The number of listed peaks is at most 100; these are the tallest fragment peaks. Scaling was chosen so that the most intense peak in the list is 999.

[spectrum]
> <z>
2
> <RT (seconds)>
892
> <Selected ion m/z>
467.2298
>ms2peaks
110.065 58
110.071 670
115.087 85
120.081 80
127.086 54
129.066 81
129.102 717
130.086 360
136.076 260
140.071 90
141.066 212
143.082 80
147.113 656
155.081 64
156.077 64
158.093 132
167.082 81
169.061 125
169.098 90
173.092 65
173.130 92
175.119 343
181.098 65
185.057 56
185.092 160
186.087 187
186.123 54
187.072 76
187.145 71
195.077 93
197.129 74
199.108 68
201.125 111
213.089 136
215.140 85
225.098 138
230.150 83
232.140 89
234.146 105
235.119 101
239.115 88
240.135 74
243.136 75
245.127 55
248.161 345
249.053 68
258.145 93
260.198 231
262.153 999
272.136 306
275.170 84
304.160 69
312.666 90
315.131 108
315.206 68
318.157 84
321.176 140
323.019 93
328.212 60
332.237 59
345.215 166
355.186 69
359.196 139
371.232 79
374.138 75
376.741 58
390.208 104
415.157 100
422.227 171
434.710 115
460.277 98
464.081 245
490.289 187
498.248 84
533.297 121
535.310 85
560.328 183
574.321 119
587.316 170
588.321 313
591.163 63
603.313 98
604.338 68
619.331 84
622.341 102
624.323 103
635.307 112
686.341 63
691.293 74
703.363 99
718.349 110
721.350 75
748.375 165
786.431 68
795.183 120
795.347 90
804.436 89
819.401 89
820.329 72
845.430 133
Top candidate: ANEELETK
Posterior probability: 95%
Formula: C38H64N10O17
Matched intensity: 24%
Cleavages seen: 5 of 7
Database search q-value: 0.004
Neutral mass: 932.445 Da
Residues whose order the peaks leave open: A1-N2, L5-E6
Fragment matches:
mz,ion
129.102,y1-H2O
130.086,y1-NH3
147.113,y1
158.093,a2
169.061,b2-NH3
186.087,b2
230.150,y2-H2O
248.161,y2
315.131,b3
359.196,y3-H2O
490.289,y4
619.331,y5
748.375,y6

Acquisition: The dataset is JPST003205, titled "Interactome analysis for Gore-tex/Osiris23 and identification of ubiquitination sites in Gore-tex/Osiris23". Sample: Drosophila melanogaster. Conditions of this sample: strain: Schneider 2 (S2) cells; material: cultured cells; medium: Sf-900II serum-free medium. Proteolytic enzyme: trypsin.